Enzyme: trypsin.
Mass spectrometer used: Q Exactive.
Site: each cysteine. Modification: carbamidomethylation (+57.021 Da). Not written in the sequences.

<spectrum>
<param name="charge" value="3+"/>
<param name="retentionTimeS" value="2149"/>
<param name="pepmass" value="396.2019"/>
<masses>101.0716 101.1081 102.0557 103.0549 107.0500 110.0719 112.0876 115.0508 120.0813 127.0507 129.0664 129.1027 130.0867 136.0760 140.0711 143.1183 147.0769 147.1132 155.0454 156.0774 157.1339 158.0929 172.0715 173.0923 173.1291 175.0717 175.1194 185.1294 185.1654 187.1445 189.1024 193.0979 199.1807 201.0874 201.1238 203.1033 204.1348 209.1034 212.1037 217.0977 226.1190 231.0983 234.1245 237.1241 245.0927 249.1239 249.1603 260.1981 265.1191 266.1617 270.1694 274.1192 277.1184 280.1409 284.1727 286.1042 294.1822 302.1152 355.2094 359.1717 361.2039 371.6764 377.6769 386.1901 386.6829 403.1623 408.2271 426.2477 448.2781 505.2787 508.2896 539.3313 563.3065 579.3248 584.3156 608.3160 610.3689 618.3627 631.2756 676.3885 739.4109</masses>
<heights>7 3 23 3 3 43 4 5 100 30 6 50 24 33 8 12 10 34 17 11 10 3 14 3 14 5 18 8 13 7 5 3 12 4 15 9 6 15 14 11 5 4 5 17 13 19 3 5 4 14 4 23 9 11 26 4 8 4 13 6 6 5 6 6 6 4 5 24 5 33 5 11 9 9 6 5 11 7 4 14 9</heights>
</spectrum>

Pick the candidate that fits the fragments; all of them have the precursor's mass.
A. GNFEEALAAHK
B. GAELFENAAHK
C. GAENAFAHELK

A, which is GNFEEALAAHK. Count of matched b and y ions: 9 for A, 5 for B and 4 for C.

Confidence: 0.99
Fragment assignments: 120.0813: imm(F) | 129.1027: y1-H2O | 110.0719: imm(H) | 147.1132: y1 | 284.1727: y2 | 426.2477: y4 | 130.0867: y1-NH3 | 102.0557: imm(E) | 155.0454: b2-NH3 | 172.0715: b2 | 266.1617: y2-H2O | 355.2094: y3 | 539.3313: y5 | 280.1409: internal AAH | 610.3689: y6 | 739.4109: y7 | 361.2039: y7-H2O(2+) | 270.1694: y5(2+) | 302.1152: b3-NH3 | 101.1081: imm(K)